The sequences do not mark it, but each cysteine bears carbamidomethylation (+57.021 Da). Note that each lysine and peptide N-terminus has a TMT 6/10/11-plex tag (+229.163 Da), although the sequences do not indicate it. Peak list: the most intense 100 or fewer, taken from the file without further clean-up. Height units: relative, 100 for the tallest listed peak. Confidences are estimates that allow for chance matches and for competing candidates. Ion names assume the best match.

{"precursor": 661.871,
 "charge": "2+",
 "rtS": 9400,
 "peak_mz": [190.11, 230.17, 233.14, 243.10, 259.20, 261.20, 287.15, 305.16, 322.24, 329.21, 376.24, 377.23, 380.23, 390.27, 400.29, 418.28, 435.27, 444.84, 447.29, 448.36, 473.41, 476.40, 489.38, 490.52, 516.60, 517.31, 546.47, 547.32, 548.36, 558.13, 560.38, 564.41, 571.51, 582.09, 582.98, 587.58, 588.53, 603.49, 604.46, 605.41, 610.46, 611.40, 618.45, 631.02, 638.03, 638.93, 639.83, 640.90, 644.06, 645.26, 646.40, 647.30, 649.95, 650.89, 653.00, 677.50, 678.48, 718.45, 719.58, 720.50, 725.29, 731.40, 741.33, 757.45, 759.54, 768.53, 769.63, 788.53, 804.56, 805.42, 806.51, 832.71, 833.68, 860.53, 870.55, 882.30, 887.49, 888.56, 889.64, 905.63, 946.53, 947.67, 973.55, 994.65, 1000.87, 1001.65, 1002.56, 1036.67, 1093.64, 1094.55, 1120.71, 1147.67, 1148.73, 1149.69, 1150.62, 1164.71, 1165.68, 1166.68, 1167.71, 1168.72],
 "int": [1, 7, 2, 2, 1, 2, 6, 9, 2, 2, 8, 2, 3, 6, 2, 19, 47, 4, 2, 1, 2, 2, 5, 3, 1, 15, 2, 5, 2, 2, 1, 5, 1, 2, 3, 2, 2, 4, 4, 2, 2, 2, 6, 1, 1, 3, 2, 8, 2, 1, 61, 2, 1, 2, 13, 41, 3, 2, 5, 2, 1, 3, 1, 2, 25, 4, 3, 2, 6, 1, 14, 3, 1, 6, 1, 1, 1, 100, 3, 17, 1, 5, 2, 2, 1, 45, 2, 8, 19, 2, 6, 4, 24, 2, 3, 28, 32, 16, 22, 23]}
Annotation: b1 at 287.15, y2-17 at 305.16, y2 at 322.24, a2 at 390.27, b2 at 418.28, y3 at 435.27, a3 at 489.38, b3 at 517.31, y4-17 at 547.32, y4-17 isotope at 548.36, y4 at 564.41, a4 at 618.45, b4 at 646.40, b4 isotope at 647.30, prec-18^2+ at 653.00, y5 at 677.50, y5 isotope at 678.48, b5 at 759.54, y6-18 at 788.53, y6 at 806.51, a6 at 860.53, b6 at 888.56, b6 isotope at 889.64, y7 at 905.63, b7 at 1001.65, b7 isotope at 1002.56, y8 at 1036.67, a8 at 1120.71, b8 at 1148.73, b8 isotope at 1149.69
Top hit: GMVEIELFR
Assignment confidence: high
Runners-up: nothing close
Mods: only the fixed ones
Elemental formula: C57[13C]4H100N13[15N]O16S
Explained intensity: 63%
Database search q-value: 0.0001
From protein: Structural maintenance of chromosomes protein 5 (SMC5, Q8IY18)
Residues: 121-129
Observed mass: 1321.727 Da

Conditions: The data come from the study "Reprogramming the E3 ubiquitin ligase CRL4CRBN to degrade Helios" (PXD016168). The biological source of the sample is Homo sapiens. Sample conditions: run type: fraction series; strain: Jurkat; material: cells; health: T-cell acute lymphoblastic leukemia cell line; time: 4 hours; tmt channels: vehicle (DMSO) x3, ALV1 1 µM, ALV2 1 µM; fraction: 17. Enzyme used for proteolysis: trypsin. The instrument in this experiment was Orbitrap Fusion Lumos; ions were fragmented by CID. The fragment scans are low resolution (about ±0.5 m/z).